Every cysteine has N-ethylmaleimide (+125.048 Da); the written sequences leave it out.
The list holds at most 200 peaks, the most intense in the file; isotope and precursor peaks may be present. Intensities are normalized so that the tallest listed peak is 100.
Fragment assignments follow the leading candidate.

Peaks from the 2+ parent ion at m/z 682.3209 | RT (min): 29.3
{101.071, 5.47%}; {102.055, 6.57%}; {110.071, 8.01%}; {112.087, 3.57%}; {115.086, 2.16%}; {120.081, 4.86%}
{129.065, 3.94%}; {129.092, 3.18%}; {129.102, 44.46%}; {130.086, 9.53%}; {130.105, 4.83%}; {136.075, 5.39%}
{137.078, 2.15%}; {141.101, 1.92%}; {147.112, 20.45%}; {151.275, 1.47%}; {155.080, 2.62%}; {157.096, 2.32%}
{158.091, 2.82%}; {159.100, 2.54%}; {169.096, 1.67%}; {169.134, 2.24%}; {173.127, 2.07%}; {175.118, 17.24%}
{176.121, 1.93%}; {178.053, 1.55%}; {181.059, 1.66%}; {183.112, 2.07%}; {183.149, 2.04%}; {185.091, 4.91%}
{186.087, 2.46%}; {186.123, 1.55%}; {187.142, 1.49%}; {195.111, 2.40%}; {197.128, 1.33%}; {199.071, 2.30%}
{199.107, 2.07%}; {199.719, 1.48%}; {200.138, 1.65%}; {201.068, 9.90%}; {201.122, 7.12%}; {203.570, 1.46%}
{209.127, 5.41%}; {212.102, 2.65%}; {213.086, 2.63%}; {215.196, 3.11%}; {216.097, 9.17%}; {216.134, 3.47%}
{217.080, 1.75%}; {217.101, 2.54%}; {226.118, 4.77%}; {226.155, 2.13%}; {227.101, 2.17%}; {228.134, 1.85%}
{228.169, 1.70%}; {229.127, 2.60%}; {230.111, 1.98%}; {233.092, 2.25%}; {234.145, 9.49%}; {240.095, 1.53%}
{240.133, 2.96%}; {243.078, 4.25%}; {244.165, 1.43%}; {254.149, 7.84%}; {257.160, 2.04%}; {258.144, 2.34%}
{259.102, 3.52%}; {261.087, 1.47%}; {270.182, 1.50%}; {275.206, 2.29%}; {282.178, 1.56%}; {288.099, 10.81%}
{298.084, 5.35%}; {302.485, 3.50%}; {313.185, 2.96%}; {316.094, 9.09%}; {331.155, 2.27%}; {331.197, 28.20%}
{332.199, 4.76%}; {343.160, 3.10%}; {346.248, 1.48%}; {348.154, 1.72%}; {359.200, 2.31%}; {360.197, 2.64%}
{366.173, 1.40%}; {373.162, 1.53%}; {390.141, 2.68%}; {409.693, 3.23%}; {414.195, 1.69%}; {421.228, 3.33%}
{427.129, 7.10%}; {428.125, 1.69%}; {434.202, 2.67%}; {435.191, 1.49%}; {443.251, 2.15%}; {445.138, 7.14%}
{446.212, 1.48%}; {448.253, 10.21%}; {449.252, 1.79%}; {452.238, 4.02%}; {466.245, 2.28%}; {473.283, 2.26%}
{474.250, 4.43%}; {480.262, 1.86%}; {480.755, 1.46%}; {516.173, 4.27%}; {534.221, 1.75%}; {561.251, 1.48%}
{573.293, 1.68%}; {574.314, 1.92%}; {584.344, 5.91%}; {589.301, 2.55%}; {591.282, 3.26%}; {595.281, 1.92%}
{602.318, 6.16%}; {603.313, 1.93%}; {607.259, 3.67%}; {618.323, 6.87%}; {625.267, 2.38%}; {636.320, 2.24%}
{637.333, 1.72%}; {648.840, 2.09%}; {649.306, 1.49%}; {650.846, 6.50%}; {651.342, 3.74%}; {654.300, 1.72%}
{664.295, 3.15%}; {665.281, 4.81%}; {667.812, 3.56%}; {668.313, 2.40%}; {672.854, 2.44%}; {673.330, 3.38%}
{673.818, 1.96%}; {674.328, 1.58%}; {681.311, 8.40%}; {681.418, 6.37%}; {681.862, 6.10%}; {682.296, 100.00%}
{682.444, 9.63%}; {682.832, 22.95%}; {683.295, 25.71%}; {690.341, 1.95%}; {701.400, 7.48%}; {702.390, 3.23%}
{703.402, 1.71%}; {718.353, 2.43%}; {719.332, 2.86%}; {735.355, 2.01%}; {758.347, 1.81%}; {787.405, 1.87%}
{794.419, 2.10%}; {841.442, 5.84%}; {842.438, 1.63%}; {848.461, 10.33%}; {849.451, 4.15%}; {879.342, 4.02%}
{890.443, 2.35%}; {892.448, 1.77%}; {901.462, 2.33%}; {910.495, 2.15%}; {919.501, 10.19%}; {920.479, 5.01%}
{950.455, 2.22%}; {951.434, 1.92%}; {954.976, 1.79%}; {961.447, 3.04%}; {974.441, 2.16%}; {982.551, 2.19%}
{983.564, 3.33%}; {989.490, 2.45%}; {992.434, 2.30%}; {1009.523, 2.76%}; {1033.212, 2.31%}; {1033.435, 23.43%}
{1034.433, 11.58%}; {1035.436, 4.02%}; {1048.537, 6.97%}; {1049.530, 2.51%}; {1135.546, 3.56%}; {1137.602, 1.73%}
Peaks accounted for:
ion	m/z
immonium E	102.055
immonium R-NH3	112.087
immonium F	120.081
y1-H2O+	129.102
y1-NH3+	130.086
y1-H2O+ M+1	130.105
y1+	147.112
a1+	201.068
y2-H2O+	216.134
y2+	234.145
a2+	288.099
b2-H2O+	298.084
y3-H2O+	313.185
b2+	316.094
y3+	331.197
y3+ M+1	332.199
int(EAF)	348.154
b3-H2O+	427.129
b3+	445.138
b4+	516.173
y5+	602.318
y6+	701.400
y7+	848.461
y8+	919.501
b8+	1033.435
b8+ M+1	1034.433
b8+ M+2	1035.436
y9+	1048.537
Sequence: CSEAFVRDPSK (99%)
Modifications: only the fixed ones
Monoisotopic mass: 1362.6238 Da
Intensity explained: 32%
Bond coverage: 8 of 10
Organism: Rattus norvegicus
Residues the ladder does not order: C1-S2, R7-D8
Likely also present: DINAYNGAAPTEK, 2+, precursor 682.33. Ions: b3+ 343.160, b4+ 414.195, y4+ 474.250, y9+ 950.455

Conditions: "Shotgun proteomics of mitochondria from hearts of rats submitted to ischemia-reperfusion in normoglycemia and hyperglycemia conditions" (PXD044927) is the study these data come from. The sample derives from Rattus norvegicus. Sample conditions: material: cardiac mitochondria; treatment: ex vivo ischemia-reperfusion; medium: hyperglycemic Krebs-Henseleit buffer. The proteins underwent trypsin digestion. Instrument = Q Exactive HF.